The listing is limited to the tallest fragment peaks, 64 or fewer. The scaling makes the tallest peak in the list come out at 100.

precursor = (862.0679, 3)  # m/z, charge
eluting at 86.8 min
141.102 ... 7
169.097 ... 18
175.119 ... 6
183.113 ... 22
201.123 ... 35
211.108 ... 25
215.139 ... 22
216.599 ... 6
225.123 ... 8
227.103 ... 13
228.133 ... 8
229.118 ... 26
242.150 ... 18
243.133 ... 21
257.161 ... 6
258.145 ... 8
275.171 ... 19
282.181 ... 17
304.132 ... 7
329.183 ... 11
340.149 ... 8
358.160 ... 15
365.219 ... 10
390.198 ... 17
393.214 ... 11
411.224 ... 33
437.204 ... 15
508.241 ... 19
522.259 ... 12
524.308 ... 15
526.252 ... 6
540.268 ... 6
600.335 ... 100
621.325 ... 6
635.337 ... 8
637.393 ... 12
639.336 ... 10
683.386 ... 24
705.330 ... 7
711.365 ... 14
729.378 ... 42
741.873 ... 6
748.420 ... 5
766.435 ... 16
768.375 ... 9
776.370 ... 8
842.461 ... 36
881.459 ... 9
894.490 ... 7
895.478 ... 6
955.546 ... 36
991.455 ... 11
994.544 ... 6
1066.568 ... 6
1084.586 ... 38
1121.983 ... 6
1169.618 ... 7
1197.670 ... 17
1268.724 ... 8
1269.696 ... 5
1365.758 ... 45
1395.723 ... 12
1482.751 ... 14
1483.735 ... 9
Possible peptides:
1. ELVDEEADEAHELLSQAESWQR 0.90
Molecular formula: C109H166N30O43 | Calculated monoisotopic mass: 2583.1725 Da | Precursor mass error: +3.6 ppm | Cleavages seen: 7 of 21 | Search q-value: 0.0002 | Taxon: Bos taurus | Precursor neutral mass: 2583.182 Da | Order not shown by the fragments: E1-L2, D4-A10, H11-L14, S15-Q16, E18-Q21
Peak labels:
mz,ion
175.119,y1
705.330,y5
776.370,y6
991.455,y8
1483.735,y12
1121.983,y19^2
243.133,b2
225.123,b2-H2O
215.139,a2
Likely co-fragmented peptide: EVEPALELLEPIDQK (2+, m/z 861.96): b2 229.118, y2 275.171, b3 358.160, y3 390.198, b5 526.252, y5 600.335, b6 639.336, y6 729.378, b7 768.375, y7 842.461, b8 881.459, y8 955.546, b9 994.544, y9 1084.586, y10 1197.670, y12 1365.758

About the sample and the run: Source organism: Bos taurus. The sample: material: anterior pituitary; time: 21 weeks of age. Protease used: trypsin. MS/MS on Q Exactive HF, fragmentation by HCD.